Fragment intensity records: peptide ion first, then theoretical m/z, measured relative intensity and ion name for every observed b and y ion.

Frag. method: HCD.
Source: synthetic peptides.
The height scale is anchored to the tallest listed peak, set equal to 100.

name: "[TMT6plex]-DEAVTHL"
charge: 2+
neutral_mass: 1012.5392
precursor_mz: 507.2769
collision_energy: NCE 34
mass_to_charge: [132.102, 269.161, 345.197, 370.208, 441.730, 469.277, 474.240, 540.314, 545.277, 644.345, 669.357, 745.393, 882.452]
I: [1, 64, 12, 18, 29, 1, 17, 1, 56, 78, 2, 100, 1]
ion: ["y1", "y2", "b1", "y3", "b6++", "y4", "b2", "y5", "b3", "b4", "y6", "b5", "b6"]

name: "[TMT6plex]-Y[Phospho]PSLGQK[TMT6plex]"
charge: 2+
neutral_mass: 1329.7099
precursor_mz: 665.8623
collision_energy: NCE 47
mass_to_charge: [376.276, 429.766, 473.200, 504.334, 561.356, 570.253, 657.285, 674.440, 761.472, 770.369, 827.390, 858.525, 955.449]
I: [63, 2, 100, 18, 52, 7, 10, 16, 15, 5, 5, 44, 3]
ion: ["y1", "y6++", "b1", "y2", "y3", "b2", "b3", "y4", "y5", "b4", "b5", "y6", "b6"]

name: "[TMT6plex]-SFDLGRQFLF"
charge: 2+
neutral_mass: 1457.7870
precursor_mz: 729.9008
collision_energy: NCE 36
mass_to_charge: [166.086, 279.170, 317.202, 453.256, 464.271, 517.285, 579.298, 590.819, 647.361, 692.382, 710.398, 749.403, 767.420, 880.504, 905.504, 995.531, 1142.599, 1180.631]
I: [6, 7, 15, 21, 7, 12, 97, 23, 20, 29, 3, 18, 13, 100, 8, 13, 13, 2]
ion: ["y1", "y2", "b1", "b6++", "b2", "b7++", "b3", "b8++", "b9++", "b4", "y5", "b5", "y6", "y7", "b6", "y8", "y9", "b8"]

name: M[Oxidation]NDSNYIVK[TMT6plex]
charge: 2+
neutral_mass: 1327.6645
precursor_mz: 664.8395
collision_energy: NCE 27
mass_to_charge: [262.086, 376.276, 377.113, 464.145, 475.344, 578.188, 588.428, 741.251, 751.492, 854.335, 865.534, 952.567, 1067.593]
I: [18, 75, 17, 10, 100, 7, 75, 18, 36, 9, 19, 17, 13]
ion: ["b2", "y1", "b3", "b4", "y2", "b5", "y3", "b6", "y4", "b7", "y5", "y6", "y7"]

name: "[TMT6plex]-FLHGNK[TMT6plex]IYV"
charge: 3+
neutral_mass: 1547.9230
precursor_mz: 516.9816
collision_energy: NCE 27
mass_to_charge: [281.150, 314.194, 342.705, 377.239, 394.234, 399.727, 461.782, 490.323, 530.311, 578.356, 627.382, 634.898, 716.429, 751.492, 865.534, 922.556]
I: [43, 100, 43, 14, 7, 71, 7, 79, 14, 79, 43, 86, 7, 14, 21, 57]
ion: ["y2", "b3++", "b4++", "b1", "y3", "b5++", "y6++", "b2", "y7++", "b6++", "b3", "b7++", "b8++", "y4", "y5", "y6"]

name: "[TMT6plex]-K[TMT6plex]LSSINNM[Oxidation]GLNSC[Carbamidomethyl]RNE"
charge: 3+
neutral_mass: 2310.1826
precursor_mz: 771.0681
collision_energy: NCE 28
mass_to_charge: [148.060, 262.103, 294.218, 350.760, 390.159, 394.276, 418.204, 437.792, 494.334, 548.729, 551.355, 578.235, 587.428, 605.751, 608.377, 665.267, 681.894, 700.512, 710.405, 766.947, 779.310, 787.544, 823.969, 867.485, 874.576, 892.394, 949.416, 987.660, 1096.451, 1101.703, 1210.494, 1215.746, 1324.537]
I: [5, 10, 20, 22, 2, 44, 15, 77, 83, 4, 86, 16, 8, 8, 100, 34, 55, 5, 30, 30, 62, 6, 15, 5, 9, 9, 46, 11, 7, 12, 6, 5, 6]
ion: ["y1", "y2", "b1++", "b2++", "y6++", "b3++", "y3", "b4++", "b5++", "y9++", "b6++", "y4", "b1", "y10++", "b7++", "y5", "b8++", "b2", "b9++", "b10++", "y6", "b3", "b11++", "b12++", "b4", "y7", "y8", "b5", "y9", "b6", "y10", "b7", "y11"]

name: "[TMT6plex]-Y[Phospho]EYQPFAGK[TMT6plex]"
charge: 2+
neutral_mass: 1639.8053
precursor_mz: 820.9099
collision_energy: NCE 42
mass_to_charge: [376.276, 433.297, 473.200, 504.334, 602.242, 651.403, 748.456, 765.306, 876.514, 893.364, 990.417, 1039.577, 1137.486, 1208.523]
I: [41, 59, 49, 40, 78, 19, 100, 40, 5, 57, 4, 6, 6, 5]
ion: ["y1", "y2", "b1", "y3", "b2", "y4", "y5", "b3", "y6", "b4", "b5", "y7", "b6", "b7"]

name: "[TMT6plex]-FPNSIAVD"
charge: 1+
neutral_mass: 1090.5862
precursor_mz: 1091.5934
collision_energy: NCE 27
mass_to_charge: [233.113, 377.239, 474.291, 588.334, 675.366, 715.362, 788.450, 859.488, 958.556]
I: [2, 78, 4, 12, 29, 55, 74, 73, 100]
ion: ["y2", "b1", "b2", "b3", "b4", "y7", "b5", "b6", "b7"]

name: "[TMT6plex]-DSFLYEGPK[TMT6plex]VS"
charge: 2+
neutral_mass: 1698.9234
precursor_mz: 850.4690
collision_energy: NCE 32
mass_to_charge: [345.197, 432.229, 579.298, 659.429, 692.382, 716.450, 748.414, 797.948, 845.493, 855.445, 984.488, 1008.556, 1041.509, 1121.640, 1138.562, 1268.709, 1355.741]
I: [69, 32, 58, 33, 67, 100, 87, 91, 48, 50, 58, 39, 18, 17, 5, 6, 13]
ion: ["b1", "b2", "b3", "y4", "b4", "y5", "b9++", "b10++", "y6", "b5", "b6", "y7", "b7", "y8", "b8", "y9", "y10"]

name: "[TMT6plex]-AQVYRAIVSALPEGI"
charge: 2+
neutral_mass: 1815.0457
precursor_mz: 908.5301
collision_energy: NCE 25
mass_to_charge: [415.219, 644.882, 701.424, 814.472, 842.983, 1401.842]
I: [100, 14, 57, 29, 14, 29]
ion: ["y4", "b10++", "b11++", "b13++", "b14++", "b11"]